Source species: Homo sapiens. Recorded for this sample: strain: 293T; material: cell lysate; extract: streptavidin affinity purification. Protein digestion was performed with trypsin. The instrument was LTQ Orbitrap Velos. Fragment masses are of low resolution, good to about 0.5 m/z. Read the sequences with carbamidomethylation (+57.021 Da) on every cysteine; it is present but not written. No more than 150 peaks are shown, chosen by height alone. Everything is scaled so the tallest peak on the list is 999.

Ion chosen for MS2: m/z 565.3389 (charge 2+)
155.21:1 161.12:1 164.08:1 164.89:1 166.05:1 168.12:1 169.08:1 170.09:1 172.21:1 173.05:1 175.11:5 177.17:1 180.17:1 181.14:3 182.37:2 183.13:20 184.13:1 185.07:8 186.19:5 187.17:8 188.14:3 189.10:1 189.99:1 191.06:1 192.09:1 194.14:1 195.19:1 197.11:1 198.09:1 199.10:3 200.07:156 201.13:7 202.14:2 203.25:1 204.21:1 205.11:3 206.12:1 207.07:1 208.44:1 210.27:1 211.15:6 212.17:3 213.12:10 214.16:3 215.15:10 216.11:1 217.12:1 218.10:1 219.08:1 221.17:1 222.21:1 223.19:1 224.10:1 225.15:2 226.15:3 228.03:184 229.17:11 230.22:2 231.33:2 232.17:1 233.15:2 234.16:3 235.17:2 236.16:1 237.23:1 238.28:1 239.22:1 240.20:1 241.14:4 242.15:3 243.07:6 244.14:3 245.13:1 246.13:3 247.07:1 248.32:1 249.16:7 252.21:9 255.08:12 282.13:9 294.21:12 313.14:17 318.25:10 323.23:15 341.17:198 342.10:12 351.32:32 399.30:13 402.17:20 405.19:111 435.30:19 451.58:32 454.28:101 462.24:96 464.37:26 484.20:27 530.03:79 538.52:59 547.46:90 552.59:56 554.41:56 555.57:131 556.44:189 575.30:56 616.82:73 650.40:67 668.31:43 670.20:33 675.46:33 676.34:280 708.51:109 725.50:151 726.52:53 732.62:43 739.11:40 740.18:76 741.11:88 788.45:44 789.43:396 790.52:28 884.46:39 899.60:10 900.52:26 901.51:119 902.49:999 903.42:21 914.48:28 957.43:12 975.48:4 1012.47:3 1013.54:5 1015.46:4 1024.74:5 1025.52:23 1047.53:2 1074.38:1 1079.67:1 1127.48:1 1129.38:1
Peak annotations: y3 (405.19) | y4 (462.24) | y5 (575.30) | y6 (676.34) | y7 (789.43) | y8 (902.49) | b2 (228.03) | b3 (341.17) | b4 (454.28) | b6 (668.31) | b7 (725.50) | y8-18 (884.46) | b6-18 (650.40) | b7-17 (708.51) | a2 (200.07) | p-18^2 (556.44) | b7 13C (726.52) | y7 13C (790.52) | y8 13C (903.42)
Top hit: NILLTIGSYK(+8.01), probability 99%
PTMs: a heavy SILAC label on K10 | Theoretical neutral mass: 1128.6634 Da | Error: -0.1 ppm | Bonds covered: 6 of 9 | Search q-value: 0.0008 | Protein's organism: Homo sapiens | Precursor neutral mass: 1128.663 Da | Order not shown by the fragments: N1-I2, S8-K10